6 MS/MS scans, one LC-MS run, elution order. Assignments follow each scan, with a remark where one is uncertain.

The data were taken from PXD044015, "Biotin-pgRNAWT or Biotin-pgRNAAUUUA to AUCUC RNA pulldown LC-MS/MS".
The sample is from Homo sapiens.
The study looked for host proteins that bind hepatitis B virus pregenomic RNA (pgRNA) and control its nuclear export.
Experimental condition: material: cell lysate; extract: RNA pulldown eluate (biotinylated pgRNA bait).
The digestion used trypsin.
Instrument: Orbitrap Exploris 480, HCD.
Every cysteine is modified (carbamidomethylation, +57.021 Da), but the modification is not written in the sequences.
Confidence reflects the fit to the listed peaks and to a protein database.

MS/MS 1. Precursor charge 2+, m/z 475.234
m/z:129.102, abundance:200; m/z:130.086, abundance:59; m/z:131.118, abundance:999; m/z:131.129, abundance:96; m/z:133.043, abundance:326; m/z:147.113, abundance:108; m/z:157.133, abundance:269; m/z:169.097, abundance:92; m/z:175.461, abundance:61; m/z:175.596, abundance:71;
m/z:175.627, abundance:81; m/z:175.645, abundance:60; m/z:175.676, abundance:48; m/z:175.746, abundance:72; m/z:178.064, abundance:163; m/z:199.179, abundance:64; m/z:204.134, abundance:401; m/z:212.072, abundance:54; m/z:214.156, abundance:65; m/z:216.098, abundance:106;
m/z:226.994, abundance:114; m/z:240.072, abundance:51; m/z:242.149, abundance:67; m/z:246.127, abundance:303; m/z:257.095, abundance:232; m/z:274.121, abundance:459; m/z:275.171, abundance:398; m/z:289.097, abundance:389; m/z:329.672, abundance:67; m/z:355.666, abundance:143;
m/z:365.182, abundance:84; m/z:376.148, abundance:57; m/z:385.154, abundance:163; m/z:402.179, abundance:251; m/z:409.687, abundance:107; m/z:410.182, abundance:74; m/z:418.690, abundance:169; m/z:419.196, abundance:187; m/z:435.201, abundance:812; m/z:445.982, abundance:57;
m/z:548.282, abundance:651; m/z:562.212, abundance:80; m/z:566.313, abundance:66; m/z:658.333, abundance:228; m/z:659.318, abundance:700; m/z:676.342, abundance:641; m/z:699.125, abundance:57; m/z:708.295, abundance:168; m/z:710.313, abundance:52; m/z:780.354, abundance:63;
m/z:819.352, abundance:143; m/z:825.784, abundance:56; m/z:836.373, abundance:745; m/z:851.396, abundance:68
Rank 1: LCQLCAGK
Est. probability: 99%
Identified fragments:
ion	m/z
y1-18	129.102
y1-17	130.086
imm(C(cam))	133.043
y1	147.113
y2	204.134
int QL-28	214.156
int QL	242.149
a2	246.127
b2	274.121
y3	275.171
int CQ	289.097
b3-17	385.154
b3	402.179
y7^2+	418.690
y4	435.201
y5	548.282
int CQLC	562.212
y6-17	659.318
y6	676.342
y7-17	819.352
y7	836.373

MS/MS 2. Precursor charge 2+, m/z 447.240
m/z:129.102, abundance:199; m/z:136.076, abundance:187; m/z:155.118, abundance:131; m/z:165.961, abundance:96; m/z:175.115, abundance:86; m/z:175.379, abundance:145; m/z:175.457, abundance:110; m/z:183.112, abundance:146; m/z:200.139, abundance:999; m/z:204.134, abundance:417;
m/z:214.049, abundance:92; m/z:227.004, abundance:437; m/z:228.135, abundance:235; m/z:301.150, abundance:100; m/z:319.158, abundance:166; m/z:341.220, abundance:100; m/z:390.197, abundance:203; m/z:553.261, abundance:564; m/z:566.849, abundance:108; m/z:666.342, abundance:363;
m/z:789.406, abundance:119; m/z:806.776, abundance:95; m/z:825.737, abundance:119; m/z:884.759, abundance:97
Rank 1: NIIYNEK
Est. probability: 85%
Identified fragments:
ion	m/z
y1-18	129.102
imm(Y)	136.076
a2	200.139
b2	228.135
b3	341.220
y3	390.197
y4	553.261
y5	666.342

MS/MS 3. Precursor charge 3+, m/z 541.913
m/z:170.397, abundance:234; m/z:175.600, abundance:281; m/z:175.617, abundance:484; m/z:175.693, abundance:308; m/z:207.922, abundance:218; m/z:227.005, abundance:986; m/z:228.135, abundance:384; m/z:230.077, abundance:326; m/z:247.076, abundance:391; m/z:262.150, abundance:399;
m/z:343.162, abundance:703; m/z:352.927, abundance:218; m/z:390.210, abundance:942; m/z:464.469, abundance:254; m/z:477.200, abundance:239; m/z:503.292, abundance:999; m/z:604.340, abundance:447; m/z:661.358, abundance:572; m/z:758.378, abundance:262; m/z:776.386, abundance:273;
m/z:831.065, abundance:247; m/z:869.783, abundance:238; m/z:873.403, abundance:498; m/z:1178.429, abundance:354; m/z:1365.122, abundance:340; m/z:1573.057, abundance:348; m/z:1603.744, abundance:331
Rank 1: LNDMASTDDGTLQSR
Est. probability: 99%
Identified fragments:
ion	m/z
b2	228.135
int ND	230.077
int DM	247.076
y2	262.150
b3	343.162
y3	390.210
y4	503.292
y5	604.340
y6	661.358
y7-18	758.378
y7	776.386
y8-18	873.403

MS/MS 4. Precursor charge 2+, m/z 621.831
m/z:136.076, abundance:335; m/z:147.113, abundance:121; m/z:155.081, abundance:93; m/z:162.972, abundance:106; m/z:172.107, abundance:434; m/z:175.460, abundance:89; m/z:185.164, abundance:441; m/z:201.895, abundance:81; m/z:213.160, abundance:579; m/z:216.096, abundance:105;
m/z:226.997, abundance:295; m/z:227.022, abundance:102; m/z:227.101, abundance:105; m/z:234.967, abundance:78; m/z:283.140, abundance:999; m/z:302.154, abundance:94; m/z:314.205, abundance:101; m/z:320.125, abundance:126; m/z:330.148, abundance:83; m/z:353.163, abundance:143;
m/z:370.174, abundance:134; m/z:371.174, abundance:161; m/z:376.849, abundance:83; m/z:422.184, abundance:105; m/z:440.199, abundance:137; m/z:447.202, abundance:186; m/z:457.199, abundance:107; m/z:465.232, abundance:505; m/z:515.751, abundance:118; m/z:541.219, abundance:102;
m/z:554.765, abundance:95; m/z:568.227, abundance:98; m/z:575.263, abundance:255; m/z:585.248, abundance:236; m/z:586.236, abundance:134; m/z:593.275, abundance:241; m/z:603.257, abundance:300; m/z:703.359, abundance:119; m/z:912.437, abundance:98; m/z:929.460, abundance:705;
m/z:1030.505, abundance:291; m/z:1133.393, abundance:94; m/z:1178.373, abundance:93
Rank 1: VLTPEEQLADK
Est. probability: 55%
Identified fragments:
ion	m/z
y1	147.113
a2	185.164
b2	213.160
b3	314.205
y8^2+	465.232
y9^2+	515.751
y6	703.359
y8-17	912.437
y8	929.460
y9	1030.505

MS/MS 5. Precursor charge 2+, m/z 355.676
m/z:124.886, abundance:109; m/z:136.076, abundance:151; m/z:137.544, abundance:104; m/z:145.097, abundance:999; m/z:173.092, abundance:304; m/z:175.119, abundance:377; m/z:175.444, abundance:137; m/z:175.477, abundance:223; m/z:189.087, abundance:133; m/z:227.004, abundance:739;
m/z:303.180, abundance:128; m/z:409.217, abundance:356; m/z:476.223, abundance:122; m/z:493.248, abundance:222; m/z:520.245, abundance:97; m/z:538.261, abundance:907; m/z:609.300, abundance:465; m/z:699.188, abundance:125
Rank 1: TANGGYK
Est. probability: 85%
Identified fragments:
ion	m/z
imm(Y)	136.076
a2	145.097
b2	173.092
y5	538.261
y6	609.300

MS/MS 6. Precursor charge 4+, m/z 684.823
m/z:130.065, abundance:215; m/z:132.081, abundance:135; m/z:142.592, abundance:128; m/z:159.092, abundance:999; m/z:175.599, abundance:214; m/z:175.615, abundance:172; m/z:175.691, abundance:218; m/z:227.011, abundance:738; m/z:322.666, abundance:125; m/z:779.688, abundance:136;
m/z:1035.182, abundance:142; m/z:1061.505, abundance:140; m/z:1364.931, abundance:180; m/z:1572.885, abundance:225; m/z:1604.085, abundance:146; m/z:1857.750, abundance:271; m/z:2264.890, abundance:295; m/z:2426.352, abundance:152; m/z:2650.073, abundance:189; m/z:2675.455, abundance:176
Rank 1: unidentified